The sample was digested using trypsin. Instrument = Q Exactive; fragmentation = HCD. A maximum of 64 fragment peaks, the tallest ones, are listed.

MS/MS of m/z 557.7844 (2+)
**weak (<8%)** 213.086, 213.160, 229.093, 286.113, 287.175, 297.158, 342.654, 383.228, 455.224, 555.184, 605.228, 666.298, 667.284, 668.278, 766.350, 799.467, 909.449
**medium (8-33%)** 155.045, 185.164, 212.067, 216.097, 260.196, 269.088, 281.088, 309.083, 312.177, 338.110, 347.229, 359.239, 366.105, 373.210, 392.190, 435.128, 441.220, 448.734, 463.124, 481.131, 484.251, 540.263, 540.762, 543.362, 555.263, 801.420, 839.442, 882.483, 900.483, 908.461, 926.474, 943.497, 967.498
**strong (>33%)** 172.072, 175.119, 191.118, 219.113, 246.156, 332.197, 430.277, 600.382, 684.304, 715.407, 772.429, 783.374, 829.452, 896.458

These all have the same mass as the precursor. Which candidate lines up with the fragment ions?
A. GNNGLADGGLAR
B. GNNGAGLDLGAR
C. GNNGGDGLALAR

C: GNNGGDGLALAR.

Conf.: 99%
Annotated peaks: 600.382 (y6) | 430.277 (y4) | 829.452 (y9) | 772.429 (y8) | 172.072 (b2) | 715.407 (y7) | 175.119 (y1) | 246.156 (y2) | 943.497 (y10) | 359.239 (y3) | 543.362 (y5) | 155.045 (b2-NH3) | 926.474 (y10-NH3) | 269.088 (b3-NH3) | 667.284 (b8-H2O) | 286.113 (b3) | 555.184 (b7-NH3) | 229.093 (internal NGG)
Probably co-isolated: FALVENEHR (2+), giving 219.113 (b2) | 312.177 (y2) | 332.197 (b3) | 441.220 (y3) | 555.263 (y4) | 684.304 (y5) | 783.374 (y6) | 896.458 (y7) | 967.498 (y8)